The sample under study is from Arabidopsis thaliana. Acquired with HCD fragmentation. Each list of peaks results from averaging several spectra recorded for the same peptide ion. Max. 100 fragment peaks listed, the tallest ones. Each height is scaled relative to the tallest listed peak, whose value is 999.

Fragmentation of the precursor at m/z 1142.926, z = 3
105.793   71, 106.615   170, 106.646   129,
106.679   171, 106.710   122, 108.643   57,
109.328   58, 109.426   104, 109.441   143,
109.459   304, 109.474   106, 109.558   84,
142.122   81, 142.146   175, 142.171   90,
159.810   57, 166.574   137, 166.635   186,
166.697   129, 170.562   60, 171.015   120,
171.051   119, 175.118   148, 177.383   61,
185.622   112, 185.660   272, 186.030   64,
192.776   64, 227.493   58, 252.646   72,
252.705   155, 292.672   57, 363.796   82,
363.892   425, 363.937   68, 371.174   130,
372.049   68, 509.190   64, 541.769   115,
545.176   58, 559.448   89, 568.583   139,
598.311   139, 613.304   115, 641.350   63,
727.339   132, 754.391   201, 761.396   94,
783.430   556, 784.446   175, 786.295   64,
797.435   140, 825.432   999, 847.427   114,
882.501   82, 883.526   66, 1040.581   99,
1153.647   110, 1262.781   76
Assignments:
m/z 175.12: y1+
m/z 754.39: b5+
m/z 783.43: y7-CH4SO+
m/z 784.45: y7-CH4SO+ iso1
m/z 797.44: a6+
m/z 825.43: b6+
m/z 847.43: y7+
m/z 882.50: y8-CH4SO+
m/z 1040.58: y10-CH4SO+
m/z 1153.65: y11-CH4SO+
First choice: (itraq8)-GTSFGAPC(cam)LLENVLAEM(ox)VISAVPSIEM(ox)VR (60%)